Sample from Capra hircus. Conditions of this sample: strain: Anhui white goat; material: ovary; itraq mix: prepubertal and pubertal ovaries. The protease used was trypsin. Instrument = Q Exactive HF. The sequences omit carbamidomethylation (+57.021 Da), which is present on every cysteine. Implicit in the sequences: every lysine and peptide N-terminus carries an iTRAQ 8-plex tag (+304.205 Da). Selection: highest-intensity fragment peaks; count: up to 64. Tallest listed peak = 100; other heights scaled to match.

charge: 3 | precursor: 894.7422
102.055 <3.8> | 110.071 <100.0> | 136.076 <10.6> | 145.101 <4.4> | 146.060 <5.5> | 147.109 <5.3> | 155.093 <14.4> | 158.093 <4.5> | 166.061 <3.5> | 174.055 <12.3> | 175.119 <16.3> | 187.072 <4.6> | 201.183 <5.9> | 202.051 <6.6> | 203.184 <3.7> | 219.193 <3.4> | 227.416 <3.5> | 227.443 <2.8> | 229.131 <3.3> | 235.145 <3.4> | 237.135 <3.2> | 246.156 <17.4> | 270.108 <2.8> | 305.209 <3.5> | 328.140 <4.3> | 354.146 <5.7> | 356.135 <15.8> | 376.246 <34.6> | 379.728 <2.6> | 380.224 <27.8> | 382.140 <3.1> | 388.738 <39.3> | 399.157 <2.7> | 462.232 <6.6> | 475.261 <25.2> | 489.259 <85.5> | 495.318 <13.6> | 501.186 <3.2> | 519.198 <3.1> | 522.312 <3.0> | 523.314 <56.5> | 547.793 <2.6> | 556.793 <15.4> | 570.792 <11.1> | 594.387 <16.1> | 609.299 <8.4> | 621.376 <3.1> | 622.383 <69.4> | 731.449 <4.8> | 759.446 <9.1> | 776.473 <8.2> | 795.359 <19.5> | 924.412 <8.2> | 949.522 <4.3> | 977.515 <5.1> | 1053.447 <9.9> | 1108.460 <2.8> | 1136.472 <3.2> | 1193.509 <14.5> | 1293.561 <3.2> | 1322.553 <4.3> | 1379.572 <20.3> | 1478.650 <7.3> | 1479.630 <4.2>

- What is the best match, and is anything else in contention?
  AFVHW[Dioxidation]YVGEGM[Oxidation]EEGEFSEAR (90%)

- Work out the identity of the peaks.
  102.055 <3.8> imm(E) | 110.071 <100.0> imm(H) | 136.076 <10.6> imm(Y) | 145.101 <4.4> unassigned | 146.060 <5.5> unassigned | 147.109 <5.3> unassigned | 155.093 <14.4> unassigned | 158.093 <4.5> y1-NH3+ | 166.061 <3.5> unassigned | 174.055 <12.3> unassigned | 175.119 <16.3> y1+ | 187.072 <4.6> internal GE | 201.183 <5.9> unassigned | 202.051 <6.6> unassigned | 203.184 <3.7> unassigned | 219.193 <3.4> unassigned | 227.416 <3.5> unassigned | 227.443 <2.8> unassigned | 229.131 <3.3> y2-NH3+ | 235.145 <3.4> unassigned | 237.135 <3.2> internal VH | 246.156 <17.4> y2+ | 270.108 <2.8> unassigned | 305.209 <3.5> unassigned | 328.140 <4.3> internal HW[Dioxidation]-CO | 354.146 <5.7> internal W[Dioxidation]Y-CO | 356.135 <15.8> internal HW[Dioxidation] | 376.246 <34.6> b1+ | 379.728 <2.6> unassigned | 380.224 <27.8> b4++ | 382.140 <3.1> internal W[Dioxidation]Y | 388.738 <39.3> unassigned | 399.157 <2.7> unassigned | 462.232 <6.6> y4+ | 475.261 <25.2> unassigned | 489.259 <85.5> b5++ | 495.318 <13.6> a2+ | 501.186 <3.2> unassigned | 519.198 <3.1> internal HW[Dioxidation]Y | 522.312 <3.0> unassigned | 523.314 <56.5> b2+ | 547.793 <2.6> unassigned | 556.793 <15.4> unassigned | 570.792 <11.1> b6++ | 594.387 <16.1> a3+ | 609.299 <8.4> y5+ | 621.376 <3.1> unassigned | 622.383 <69.4> b3+ | 731.449 <4.8> a4+ | 759.446 <9.1> b4+ | 776.473 <8.2> unassigned | 795.359 <19.5> y7+ | 924.412 <8.2> y8+ | 949.522 <4.3> a5+ | 977.515 <5.1> b5+ | 1053.447 <9.9> y9+ | 1108.460 <2.8> unassigned | 1136.472 <3.2> unassigned | 1193.509 <14.5> y11-CH4SO+ | 1293.561 <3.2> unassigned | 1322.553 <4.3> y12-CH4SO+ | 1379.572 <20.3> y13-CH4SO+ | 1478.650 <7.3> unassigned | 1479.630 <4.2> unassigned

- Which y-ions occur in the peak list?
  y1, y2, y4, y5, y7, y8 and y9.